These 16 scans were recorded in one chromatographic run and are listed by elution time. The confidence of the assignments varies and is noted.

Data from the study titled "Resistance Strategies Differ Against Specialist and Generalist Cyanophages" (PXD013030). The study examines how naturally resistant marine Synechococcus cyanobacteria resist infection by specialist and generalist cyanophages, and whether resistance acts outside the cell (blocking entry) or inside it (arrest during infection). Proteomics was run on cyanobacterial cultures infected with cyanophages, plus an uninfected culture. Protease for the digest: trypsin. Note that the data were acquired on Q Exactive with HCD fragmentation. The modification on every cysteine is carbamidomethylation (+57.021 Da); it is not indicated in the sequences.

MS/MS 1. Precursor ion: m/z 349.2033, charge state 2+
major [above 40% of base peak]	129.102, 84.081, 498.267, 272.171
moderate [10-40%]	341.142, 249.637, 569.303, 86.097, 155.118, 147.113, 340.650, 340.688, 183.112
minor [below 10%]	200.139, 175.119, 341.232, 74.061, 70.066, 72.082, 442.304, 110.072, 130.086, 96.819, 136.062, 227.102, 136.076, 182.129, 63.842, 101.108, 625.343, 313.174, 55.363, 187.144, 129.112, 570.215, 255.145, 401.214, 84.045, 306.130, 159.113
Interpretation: unknown
Neutral mass: 696.392 Da

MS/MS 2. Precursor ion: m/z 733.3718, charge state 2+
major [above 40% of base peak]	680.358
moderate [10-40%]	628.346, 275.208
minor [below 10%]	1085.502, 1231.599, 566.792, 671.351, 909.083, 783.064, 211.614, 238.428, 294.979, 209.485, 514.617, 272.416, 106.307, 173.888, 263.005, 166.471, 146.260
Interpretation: no peptide assigned
Neutral mass: 1464.729 Da

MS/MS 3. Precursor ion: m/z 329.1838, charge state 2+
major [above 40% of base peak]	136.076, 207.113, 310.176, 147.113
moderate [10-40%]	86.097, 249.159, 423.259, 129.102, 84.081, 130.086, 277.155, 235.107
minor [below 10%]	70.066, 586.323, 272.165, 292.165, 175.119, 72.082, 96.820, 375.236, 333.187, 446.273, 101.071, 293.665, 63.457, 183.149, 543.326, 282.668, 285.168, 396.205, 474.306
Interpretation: no reliable match
Neutral mass: 656.353 Da

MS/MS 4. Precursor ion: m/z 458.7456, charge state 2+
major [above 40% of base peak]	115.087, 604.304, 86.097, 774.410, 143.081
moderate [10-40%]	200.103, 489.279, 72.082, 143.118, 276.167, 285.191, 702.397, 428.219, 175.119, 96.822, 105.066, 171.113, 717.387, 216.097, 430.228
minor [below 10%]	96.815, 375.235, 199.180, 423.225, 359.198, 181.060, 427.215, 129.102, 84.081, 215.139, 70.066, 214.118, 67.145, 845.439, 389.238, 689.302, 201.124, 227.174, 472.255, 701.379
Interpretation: AAGDEAKVR (prob. 35%)
Neutral mass: 915.477 Da
Annotated peaks: 72.082 [V immonium] | 84.081 [K-17 immonium] | 115.087 [a2] | 143.081 [b2] | 175.119 [y1] | 200.103 [b3] | 359.198 [y6(2+)] | 423.225 [y8(2+)] | 717.387 [y6] | 774.410 [y7] | 845.439 [y8]

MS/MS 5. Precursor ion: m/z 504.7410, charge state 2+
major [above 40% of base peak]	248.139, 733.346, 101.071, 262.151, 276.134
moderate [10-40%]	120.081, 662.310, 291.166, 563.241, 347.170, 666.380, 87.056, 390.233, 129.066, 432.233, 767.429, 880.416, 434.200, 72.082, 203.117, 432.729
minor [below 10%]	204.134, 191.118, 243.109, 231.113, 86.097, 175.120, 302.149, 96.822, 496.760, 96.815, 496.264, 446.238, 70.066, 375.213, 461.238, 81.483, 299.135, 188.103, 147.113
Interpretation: unknown
Neutral mass: 1007.467 Da

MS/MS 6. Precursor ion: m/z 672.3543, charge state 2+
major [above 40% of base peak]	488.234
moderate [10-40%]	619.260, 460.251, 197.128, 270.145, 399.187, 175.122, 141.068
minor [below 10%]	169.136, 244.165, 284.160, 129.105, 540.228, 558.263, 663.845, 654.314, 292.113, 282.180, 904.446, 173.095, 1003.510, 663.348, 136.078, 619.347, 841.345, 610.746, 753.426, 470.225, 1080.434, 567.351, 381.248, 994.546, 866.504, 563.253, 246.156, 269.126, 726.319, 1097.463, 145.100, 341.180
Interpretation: not identified
Neutral mass: 1342.694 Da

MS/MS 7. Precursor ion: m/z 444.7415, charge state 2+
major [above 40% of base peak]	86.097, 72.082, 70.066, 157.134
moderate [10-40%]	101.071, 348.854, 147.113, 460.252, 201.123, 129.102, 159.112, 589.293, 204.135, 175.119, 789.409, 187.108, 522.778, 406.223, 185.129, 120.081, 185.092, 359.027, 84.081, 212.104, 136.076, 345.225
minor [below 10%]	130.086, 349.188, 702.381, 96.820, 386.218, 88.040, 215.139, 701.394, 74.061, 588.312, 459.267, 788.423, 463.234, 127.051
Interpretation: VLTDDGLR (prob. 65%)
Neutral mass: 887.468 Da
Annotated peaks: 72.082 [V immonium] | 74.061 [T immonium] | 86.097 [L/I immonium] | 88.040 [D immonium] | 175.119 [y1] | 345.225 [y3] | 460.252 [y4] | 789.409 [y7]
Looks chimeric with: VSLENGLR/2 at m/z 444.25, with 187.108 [b2] | 459.267 [y4] | 588.312 [y5] | 701.394 [y6] | 788.423 [y7]

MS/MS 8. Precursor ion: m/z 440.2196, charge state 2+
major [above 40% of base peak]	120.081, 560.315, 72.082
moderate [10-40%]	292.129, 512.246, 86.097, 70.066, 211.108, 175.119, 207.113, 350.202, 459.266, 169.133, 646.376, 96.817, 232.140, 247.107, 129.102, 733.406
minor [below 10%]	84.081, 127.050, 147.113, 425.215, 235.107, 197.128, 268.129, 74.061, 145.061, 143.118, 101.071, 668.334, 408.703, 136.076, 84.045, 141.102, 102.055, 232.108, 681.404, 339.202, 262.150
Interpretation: unassigned
Neutral mass: 878.425 Da

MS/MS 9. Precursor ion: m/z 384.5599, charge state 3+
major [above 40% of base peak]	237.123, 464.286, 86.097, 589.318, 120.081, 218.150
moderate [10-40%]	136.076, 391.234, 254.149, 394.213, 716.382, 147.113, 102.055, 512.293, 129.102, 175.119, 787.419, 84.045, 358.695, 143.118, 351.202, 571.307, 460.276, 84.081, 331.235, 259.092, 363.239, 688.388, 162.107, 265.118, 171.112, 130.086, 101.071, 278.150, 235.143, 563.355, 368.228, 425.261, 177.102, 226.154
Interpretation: no peptide assigned
Neutral mass: 1150.658 Da

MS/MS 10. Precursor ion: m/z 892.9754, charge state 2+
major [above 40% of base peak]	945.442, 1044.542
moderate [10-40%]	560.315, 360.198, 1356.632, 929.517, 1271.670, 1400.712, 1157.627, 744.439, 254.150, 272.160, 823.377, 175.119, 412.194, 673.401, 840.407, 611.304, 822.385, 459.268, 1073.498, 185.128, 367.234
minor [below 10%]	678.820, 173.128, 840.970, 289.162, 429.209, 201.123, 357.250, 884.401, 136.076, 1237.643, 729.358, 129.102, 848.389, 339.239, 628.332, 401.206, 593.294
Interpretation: unassigned
Neutral mass: 1783.936 Da

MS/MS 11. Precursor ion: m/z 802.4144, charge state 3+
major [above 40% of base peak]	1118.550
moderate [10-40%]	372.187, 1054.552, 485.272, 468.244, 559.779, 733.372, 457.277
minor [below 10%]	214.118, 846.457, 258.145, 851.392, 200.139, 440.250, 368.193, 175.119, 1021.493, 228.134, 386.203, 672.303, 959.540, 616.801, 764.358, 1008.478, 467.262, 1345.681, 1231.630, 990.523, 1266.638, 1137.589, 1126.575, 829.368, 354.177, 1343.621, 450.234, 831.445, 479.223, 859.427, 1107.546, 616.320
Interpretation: unidentified
Neutral mass: 2404.221 Da
Several fragments fit a peptide of similar m/z: SAVNIPGLSAEIM[Oxidation]ER/2 at m/z 801.91, with 175.119 [y1] | 258.145 [b3] | 372.187 [b4] | 485.272 [b5] | 764.358 [y6] | 851.392 [y7] | 1021.493 [y9] | 1118.550 [y10] | 1231.630 [y11] | 1345.681 [y12]

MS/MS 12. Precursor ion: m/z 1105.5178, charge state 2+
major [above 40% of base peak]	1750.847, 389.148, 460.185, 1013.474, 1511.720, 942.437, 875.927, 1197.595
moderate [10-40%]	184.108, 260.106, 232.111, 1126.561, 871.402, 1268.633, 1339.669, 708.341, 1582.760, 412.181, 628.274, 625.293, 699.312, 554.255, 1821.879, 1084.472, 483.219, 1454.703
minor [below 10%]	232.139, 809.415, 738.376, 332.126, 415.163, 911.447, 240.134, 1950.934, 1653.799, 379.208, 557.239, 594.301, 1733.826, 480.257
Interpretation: no peptide assigned
Neutral mass: 2209.021 Da

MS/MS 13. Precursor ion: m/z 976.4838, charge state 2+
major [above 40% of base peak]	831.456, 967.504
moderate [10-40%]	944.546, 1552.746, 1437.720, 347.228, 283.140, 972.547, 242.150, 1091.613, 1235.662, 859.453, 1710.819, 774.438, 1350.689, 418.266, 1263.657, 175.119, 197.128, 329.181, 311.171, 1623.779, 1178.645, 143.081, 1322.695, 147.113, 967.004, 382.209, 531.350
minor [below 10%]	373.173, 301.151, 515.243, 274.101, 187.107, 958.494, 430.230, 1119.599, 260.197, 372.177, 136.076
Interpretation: unidentified
Neutral mass: 1950.953 Da

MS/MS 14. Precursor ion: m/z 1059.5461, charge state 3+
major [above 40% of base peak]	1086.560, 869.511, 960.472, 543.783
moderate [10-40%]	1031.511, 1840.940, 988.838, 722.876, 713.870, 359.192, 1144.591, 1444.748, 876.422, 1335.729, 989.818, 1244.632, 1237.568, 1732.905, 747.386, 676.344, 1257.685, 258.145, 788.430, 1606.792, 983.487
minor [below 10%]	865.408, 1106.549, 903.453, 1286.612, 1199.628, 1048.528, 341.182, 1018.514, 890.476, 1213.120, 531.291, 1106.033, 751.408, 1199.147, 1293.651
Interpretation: unknown
Neutral mass: 3175.616 Da

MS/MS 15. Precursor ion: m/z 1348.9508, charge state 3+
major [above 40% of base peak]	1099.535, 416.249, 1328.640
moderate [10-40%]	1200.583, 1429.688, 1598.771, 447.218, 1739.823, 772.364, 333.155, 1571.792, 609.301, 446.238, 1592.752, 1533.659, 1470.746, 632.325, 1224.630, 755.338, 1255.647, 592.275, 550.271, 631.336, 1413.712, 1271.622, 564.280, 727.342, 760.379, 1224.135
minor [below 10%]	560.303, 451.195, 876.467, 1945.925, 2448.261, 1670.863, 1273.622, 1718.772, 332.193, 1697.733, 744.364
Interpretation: unassigned
Neutral mass: 4043.831 Da

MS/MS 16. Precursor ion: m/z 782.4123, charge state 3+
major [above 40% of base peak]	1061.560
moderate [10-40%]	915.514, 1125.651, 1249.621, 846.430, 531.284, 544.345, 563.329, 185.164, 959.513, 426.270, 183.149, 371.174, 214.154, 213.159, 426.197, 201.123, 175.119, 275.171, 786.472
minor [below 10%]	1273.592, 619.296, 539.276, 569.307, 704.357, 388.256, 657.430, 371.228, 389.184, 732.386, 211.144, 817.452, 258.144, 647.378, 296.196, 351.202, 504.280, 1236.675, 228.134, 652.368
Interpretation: none found
Neutral mass: 2344.215 Da